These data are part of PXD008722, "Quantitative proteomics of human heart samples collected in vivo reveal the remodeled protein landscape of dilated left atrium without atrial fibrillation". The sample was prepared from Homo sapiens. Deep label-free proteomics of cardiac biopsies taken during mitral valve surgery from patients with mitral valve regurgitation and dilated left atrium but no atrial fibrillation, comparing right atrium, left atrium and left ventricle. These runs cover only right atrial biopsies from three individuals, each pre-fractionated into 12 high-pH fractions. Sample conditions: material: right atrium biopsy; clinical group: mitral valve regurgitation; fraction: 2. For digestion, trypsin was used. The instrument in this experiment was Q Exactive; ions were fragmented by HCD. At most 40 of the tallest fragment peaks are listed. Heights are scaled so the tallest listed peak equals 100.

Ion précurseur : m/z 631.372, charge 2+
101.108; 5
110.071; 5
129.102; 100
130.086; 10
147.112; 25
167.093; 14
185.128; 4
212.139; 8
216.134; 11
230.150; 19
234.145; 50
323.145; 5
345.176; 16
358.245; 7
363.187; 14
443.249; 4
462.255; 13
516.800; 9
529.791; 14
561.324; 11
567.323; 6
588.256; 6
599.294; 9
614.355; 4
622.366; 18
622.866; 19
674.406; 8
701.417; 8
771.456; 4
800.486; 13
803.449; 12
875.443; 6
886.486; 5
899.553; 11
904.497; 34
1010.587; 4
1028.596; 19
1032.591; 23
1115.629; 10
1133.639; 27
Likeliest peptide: KTKTEIVVESK (0.99)
PTMs: none | Molecular formula: C55H100N14O19 | Species: Homo sapiens | Neutral mass: 1260.729 Da | Residues the ladder does not order: none
Matched peaks: {"a1": 101.108, "y1-H2O": 129.102, "y1-NH3": 130.086, "y1": 147.112, "b2-H2O": 212.139, "y2-H2O": 216.134, "b2": 230.150, "y2": 234.145, "y3-H2O": 345.176, "b3": 358.245, "y3": 363.187, "internal TEIV": 443.249, "y4": 462.255, "y9²⁺": 516.800, "y5": 561.324, "y10²⁺": 567.323, "precursor-H2O²⁺": 622.366, "precursor-H2O²⁺ M+1": 622.866, "y6": 674.406, "b6": 701.417, "b7": 800.486, "y7": 803.449, "y8-H2O": 886.486, "b8": 899.553, "y8": 904.497, "b9-H2O": 1010.587, "b9": 1028.596, "y9": 1032.591, "b10": 1115.629, "y10": 1133.639}